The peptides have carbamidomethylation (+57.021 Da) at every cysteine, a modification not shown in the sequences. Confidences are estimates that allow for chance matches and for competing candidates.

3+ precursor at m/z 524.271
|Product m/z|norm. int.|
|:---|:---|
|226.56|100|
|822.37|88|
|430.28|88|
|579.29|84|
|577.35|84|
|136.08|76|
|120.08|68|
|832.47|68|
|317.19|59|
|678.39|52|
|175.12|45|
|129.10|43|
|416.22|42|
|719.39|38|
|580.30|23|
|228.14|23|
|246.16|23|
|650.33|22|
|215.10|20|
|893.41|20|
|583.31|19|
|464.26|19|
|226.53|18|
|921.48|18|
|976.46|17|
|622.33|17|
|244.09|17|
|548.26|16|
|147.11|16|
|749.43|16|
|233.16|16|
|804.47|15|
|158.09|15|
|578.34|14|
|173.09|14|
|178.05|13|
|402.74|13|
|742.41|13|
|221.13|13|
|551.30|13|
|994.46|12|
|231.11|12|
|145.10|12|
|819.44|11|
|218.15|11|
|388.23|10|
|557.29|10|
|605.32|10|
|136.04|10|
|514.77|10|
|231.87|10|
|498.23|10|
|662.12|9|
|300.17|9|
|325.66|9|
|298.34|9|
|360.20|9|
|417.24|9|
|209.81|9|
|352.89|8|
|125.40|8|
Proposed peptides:
* RTSAYAGDATFIAAR (confidence 99%)
Modifications: none; Monoisotopic mass: 1569.7900 Da; Intensity explained: 57%; Cleavages seen: 10 of 14; Order not shown by the fragments: R1-A4, G7-D8
Fragment annotation:
- 120.08: immonium F
- 136.08: immonium Y
- 145.10: int AT-CO
- 158.09: y1-NH3+
- 173.09: int AT
- 175.12: y1+
- 244.09: int AGD
- 246.16: y2+
- 300.17: y3-NH3+
- 317.19: y3+
- 325.66: b6++
- 388.23: a4+
- 416.22: b4+
- 430.28: y4+
- 577.35: y5+
- 579.29: b5+
- 622.33: a6+
- 650.33: b6+
- 678.39: y6+
- 749.43: y7+
- 822.37: b8+
- 893.41: b9+
- 921.48: y9+
- 994.46: b10+

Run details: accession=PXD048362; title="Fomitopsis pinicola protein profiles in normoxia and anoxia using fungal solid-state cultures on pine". Biological source: Fomitopsis pinicola. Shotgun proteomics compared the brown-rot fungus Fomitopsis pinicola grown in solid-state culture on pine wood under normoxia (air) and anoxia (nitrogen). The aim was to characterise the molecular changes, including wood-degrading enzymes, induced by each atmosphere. The sample was digested using trypsin. The instrument used was Orbitrap Exploris 480.